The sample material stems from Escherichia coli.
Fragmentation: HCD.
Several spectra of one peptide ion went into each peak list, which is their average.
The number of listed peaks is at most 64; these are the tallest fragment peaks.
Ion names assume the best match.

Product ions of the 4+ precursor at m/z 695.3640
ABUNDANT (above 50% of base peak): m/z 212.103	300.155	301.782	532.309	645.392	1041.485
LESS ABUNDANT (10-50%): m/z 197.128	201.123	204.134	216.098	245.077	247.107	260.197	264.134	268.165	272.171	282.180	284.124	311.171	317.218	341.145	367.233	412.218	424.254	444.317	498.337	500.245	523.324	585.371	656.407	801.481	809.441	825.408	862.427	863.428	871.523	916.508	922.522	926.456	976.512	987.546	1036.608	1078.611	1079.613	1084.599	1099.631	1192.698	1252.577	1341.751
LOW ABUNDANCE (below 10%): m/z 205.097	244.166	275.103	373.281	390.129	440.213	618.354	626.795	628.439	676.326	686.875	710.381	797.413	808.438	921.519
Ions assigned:
204.134 → y2 +GK
317.218 → y3 +L
532.309 → y5 +SQ
645.392 → y6 +I
801.481 → y8 +GV
916.508 → y9 +D
987.546 → y10 +A
1084.599 → y11 +P
245.077 → b2 +DE
500.245 → b4 +VR
710.381 → b6 +PI
825.408 → b7 +D
926.456 → b8 +T
1041.485 → b9 +D
1252.577 → b11 +PN
626.795 → b11++
676.326 → b12++ +V
797.413 → a7
284.124 → internal PAD
311.171 → internal PNV
341.145 → internal PADG
424.254 → internal PNVL
440.213 → internal PADGV
523.324 → internal PNVLV
Candidate: DEVRPIDTDPNVLVMPADGVISQLGK [99%]
Molecular formula: C120H200N32O41S
Intensity explained: 46%
Bond coverage: 16 of 25
Source protein: Phosphatidylserine decarboxylase proenzyme (psd, P0A8K1)
Protein's organism: Escherichia coli
Order taken from the database: D1-E2, V3-R4, P5-I6, P10-N11, L13-M15, G19-V20, S22-Q23, G25-K26